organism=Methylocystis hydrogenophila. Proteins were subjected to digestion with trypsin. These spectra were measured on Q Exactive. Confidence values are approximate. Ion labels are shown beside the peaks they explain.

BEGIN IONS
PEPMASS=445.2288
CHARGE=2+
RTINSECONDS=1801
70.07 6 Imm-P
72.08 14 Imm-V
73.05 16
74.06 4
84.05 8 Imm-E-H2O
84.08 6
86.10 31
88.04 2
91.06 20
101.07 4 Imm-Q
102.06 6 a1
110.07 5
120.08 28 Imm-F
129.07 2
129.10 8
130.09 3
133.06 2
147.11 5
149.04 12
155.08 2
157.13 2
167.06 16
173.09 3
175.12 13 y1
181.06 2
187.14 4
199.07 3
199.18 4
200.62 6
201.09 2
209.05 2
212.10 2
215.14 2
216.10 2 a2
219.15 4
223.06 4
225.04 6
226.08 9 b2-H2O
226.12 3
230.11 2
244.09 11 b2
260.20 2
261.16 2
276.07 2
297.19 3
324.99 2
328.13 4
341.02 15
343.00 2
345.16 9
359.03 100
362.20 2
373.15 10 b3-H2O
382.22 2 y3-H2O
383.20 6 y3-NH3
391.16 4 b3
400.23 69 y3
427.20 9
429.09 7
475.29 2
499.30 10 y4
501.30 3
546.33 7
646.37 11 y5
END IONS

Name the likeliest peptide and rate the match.
ENFVPQR, 95%

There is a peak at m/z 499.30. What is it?
Peak at m/z 499.30, assigned y4: the last 4 residues (VPQR), charge 1+.